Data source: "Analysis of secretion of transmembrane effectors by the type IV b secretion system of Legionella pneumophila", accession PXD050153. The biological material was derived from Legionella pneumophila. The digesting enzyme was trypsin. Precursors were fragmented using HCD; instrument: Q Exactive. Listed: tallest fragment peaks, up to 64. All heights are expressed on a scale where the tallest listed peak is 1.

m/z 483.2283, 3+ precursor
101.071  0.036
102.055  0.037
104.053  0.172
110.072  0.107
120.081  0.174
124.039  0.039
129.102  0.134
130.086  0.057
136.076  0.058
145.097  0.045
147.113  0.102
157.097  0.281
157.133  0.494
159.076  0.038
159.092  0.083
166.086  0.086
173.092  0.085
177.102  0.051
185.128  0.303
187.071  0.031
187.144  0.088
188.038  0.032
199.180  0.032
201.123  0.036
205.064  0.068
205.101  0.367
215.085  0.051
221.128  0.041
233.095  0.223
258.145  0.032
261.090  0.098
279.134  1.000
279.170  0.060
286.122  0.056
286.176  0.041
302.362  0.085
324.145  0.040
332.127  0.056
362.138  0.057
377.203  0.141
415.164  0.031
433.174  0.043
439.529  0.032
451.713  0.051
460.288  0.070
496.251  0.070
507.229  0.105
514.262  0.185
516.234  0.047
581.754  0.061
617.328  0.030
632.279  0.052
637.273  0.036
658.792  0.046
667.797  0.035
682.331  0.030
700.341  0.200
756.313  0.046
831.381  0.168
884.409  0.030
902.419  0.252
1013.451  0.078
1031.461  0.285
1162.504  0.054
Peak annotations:
- imm(E), 102.055
- imm(M), 104.053
- imm(H), 110.072
- y1-H2O, 129.102
- y1-NH3, 130.086
- internal AT-CO, 145.097
- y1, 147.113
- a2, 157.133
- imm(W), 159.092
- internal AT, 173.092
- b2, 185.128
- internal TM-CO, 205.101
- internal TM-H2O, 215.085
- internal TM, 233.095
- y2-H2O, 258.145
- internal ME, 261.090
- b3, 286.176
- internal WH, 324.145
- internal MEA, 332.127
- internal TME, 362.138
- y3, 377.203
- internal ATME, 433.174
- y7++, 451.713
- y4-H2O, 496.251
- y8-H2O++, 507.229
- y4, 514.262
- y8++, 516.234
- y9++, 581.754
- y10++, 632.279
- y11-H2O++, 658.792
- y11++, 667.797
- y5-H2O, 682.331
- y5, 700.341
- y6, 831.381
- y7-H2O, 884.409
- y7, 902.419
- y8-H2O, 1013.451
- y8, 1031.461
- y9, 1162.504
Possible peptides:
#1 LATMEAMWHTEK - very high, 99%
Formula: C63H98N16O19S2